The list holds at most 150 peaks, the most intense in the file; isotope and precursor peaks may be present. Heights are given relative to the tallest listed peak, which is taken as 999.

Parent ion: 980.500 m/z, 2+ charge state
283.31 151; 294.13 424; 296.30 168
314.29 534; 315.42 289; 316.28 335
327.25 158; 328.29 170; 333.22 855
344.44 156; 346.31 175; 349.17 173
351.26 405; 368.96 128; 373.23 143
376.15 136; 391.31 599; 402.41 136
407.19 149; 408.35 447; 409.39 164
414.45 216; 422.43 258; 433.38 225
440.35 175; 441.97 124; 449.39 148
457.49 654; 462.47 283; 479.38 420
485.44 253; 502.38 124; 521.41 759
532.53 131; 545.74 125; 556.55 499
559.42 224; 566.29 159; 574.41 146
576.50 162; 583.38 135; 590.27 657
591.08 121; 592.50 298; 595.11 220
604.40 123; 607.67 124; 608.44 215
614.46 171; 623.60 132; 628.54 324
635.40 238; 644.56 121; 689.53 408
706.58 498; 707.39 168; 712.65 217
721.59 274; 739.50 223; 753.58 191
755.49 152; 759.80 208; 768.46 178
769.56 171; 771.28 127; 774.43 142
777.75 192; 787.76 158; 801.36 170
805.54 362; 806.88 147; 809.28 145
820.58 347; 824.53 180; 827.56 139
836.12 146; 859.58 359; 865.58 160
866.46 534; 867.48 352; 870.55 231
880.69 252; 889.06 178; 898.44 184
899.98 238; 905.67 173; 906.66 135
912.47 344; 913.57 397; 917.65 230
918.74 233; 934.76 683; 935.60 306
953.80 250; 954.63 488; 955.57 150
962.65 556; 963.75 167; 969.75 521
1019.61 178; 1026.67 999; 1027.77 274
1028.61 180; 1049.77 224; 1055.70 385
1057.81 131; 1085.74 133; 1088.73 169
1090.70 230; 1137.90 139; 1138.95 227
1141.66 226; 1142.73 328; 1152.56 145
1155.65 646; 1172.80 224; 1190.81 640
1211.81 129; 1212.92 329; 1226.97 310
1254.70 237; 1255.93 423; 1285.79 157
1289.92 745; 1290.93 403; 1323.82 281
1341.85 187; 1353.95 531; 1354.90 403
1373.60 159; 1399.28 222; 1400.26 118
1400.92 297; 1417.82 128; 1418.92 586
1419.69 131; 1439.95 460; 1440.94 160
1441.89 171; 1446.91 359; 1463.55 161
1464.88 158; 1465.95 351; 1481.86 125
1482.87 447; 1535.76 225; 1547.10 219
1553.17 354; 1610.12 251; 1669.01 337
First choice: NVHKQVVEGGYEVLNM[Oxidation]K
Confidence: 99%
Alternatives: none
PTMs: oxidation on M16
Intensity explained: 29%
Bond coverage: 12 of 16
Protein match: L-lactate dehydrogenase C chain (Ldhc, P00342)
Position in protein: 229-245
Taxon: Mus musculus
Observed mass: 1958.985 Da
Order not fixed by the main ion series: N1-H3, E12-V13, M16-K17
Identified fragments: 1026.67 [y9]; 521.41 [y4]; 934.76 [b8]; 1155.65 [y10]; 1353.95 [y12]; 969.75 [y8]; 706.58 [b6]; 1439.95 [b13]; 408.35 [y3]; 294.13 [y2]; 479.38 [b4]; 689.53 [b6-NH3]; 351.26 [b3]; 1354.90 [y12 isotope]; 805.54 [b7]; 1553.17 [b14]; 912.47 [y7]; 935.60 [b8 isotope]; 462.47 [b4-NH3]; 1323.82 [b12-NH3]; 1027.77 [y9 isotope]; 485.44 [y8++]; 1610.12 [y14]; 1254.70 [y11]; 917.65 [b8-NH3]; 707.39 [b6 isotope]; 409.39 [y3 isotope]; 1440.94 [b13 isotope]; 787.76 [b7-H2O]; 1211.81 [b11]; 1481.86 [y13]; 607.67 [b5]

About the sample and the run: The sample originates from Mus musculus. Digestion enzyme: trypsin. Fragmentation: CID; instrument: LTQ Orbitrap Elite. Fragment m/z values are accurate only to about 0.5.